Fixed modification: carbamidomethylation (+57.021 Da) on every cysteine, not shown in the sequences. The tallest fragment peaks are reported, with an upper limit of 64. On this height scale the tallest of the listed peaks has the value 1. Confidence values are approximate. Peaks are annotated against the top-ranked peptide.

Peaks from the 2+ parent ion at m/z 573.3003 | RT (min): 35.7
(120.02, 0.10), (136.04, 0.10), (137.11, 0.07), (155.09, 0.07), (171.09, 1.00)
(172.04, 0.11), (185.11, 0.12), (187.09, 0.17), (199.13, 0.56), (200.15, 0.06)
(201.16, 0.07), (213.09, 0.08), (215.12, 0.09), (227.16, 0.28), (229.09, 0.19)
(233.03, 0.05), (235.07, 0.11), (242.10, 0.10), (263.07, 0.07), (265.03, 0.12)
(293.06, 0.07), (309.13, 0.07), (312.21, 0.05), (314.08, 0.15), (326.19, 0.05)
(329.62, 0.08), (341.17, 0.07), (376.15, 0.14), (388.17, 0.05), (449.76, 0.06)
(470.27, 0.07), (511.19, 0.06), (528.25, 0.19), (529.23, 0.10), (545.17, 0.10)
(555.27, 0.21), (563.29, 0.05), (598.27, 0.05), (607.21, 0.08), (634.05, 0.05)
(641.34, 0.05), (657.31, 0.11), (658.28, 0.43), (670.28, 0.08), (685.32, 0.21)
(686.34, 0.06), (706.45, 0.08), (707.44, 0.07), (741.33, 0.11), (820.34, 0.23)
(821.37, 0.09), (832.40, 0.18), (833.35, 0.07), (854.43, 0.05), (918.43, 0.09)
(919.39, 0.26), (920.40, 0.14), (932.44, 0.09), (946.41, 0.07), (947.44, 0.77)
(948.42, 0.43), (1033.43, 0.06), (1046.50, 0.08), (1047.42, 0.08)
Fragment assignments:
m/z 155.09: y1
m/z 242.10: y2
m/z 341.17: y3
m/z 470.27: y4
m/z 598.27: y5
m/z 685.32: y6
m/z 832.40: y7
m/z 947.44: y8
m/z 1046.50: y9
m/z 199.13: b2
m/z 314.08: b3
m/z 658.28: b6-H2O
m/z 171.09: a2
m/z 120.02: Imm-F
m/z 686.34: y6 13C
m/z 833.35: y7 13C
m/z 948.42: y8 13C
Match: VVDFSQEVSK[Label:13C(6)15N(2)]
ID confidence: 99%
Also possible: none
Modifications: a heavy SILAC label on K10
Molecular formula: C44[13C]6H80N10[15N]2O18
Precursor mass error: +0.4 ppm
Intensity explained: 48%
Backbone bonds with an ion: 9 of 9
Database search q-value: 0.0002
Neutral mass: 1144.586 Da
Order not fixed by the main ion series: none

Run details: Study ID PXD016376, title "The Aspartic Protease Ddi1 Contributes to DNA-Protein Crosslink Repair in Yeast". The sample derives from Saccharomyces cerevisiae. Sample conditions: material: chromatin fraction. The proteins underwent trypsin digestion. Instrument: Orbitrap Fusion (fragmentation by HCD). Fragment masses are of low resolution, good to about 0.5 m/z.